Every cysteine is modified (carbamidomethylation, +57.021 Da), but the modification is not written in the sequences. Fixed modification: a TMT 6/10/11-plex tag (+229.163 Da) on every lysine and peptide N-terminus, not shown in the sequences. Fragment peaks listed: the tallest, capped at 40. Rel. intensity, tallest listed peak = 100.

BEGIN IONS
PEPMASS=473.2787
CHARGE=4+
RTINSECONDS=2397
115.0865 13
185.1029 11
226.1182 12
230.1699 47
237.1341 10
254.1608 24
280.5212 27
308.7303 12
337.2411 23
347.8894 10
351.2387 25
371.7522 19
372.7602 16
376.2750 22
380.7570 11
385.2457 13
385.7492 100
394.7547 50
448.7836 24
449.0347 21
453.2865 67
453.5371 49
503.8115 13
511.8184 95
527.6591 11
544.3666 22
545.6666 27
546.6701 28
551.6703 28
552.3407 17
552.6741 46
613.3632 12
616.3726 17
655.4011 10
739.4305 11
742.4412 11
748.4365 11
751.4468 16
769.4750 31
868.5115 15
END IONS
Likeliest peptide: GKGS(+79.97)PRPQAPK
How sure: confident
Chemical formula: C72[13C]12H144N20[15N]3O23P
Share of listed intensity explained: 40%
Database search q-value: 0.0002
Protein's organism: Homo sapiens
Annotation:
intact tag	230.1699
b3²⁺	351.2387
y1	376.2750
y5²⁺	385.2457
b4-H3PO4²⁺	385.7492
precursor-H3PO4⁴⁺	448.7836
precursor-H3PO4⁴⁺+i	449.0347
y7²⁺	511.8184
y3	544.3666
y4-NH3	655.4011
y5	769.4750

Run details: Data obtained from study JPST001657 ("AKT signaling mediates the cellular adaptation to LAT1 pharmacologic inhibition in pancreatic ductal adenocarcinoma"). This one is from Homo sapiens. The digesting enzyme was trypsin. Instrument for these spectra: Q Exactive.